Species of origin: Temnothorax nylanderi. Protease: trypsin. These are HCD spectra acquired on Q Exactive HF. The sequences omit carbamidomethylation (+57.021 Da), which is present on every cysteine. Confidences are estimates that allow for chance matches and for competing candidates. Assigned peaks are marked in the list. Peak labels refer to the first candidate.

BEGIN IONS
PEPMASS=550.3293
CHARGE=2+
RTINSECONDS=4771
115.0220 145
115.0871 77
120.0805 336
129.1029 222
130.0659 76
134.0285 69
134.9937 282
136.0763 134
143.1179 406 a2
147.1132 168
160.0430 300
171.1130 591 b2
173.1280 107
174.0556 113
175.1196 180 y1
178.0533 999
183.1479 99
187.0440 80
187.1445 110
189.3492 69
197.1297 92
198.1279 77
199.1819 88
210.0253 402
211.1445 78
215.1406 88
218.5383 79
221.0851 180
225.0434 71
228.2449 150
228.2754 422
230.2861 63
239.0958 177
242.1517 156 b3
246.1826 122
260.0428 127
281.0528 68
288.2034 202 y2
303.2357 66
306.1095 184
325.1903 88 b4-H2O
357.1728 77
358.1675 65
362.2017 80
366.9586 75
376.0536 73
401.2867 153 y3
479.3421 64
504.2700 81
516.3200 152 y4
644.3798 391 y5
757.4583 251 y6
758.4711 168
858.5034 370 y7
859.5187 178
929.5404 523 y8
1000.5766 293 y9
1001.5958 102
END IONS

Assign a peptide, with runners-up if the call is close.
VAATLQDIIR [0.99]

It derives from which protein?
Glycogen phosphorylase, muscle form (PYGM, P00489, Oryctolagus cuniculus), residues 301 to 310 (shared; other genes: 2).

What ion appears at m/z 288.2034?
The identity of the m/z 288.2034 peak is y2: the last 2 residues (IR), charge 1+.

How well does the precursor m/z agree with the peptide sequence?
Theoretical m/z = 550.3271, thus error = +3.9 ppm.

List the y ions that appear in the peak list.
y1, y2, y3, y4, y5, y6, y7, y8 and y9.